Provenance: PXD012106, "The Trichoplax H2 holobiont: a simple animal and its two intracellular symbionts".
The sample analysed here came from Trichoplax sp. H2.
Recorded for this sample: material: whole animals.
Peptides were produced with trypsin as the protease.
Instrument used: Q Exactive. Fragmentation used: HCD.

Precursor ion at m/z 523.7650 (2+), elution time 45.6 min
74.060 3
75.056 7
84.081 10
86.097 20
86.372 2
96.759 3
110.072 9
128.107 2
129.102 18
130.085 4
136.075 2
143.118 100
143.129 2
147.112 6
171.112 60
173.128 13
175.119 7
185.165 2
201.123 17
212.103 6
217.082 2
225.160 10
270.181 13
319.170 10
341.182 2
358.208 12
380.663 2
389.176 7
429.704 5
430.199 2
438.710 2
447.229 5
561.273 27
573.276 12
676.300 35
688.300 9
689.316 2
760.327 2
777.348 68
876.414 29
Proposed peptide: GIVTDNQGSR (99%)
Modified residues: none; Elemental formula: C41H71N15O17; Calculated mass: 1045.5152 Da; Cleavages seen: 7 of 9; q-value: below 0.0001; Protein: Peptidase M14 domain-containing protein (TRIADDRAFT_35864, B3RVR7); Order taken from the database: G1-I2, G8-S9
Fragment ions:
a_2+	143.118
y_7+	777.348
b_2+	171.112
y_6+	676.300
y_8+	876.414
y_5+	561.273
L/I immonium	86.097
int(VT)	201.123
int(VT-CO)	173.128
b_3+	270.181
y_3+	319.170
y_1+	175.119
y_7++	389.176
y_4+	447.229
y_8-H2O++	429.704
T immonium	74.060
y_8++	438.710
y_7-NH3++	380.663
y_7-NH3+	760.327
y_4-NH3+	430.199
int(TD)	217.082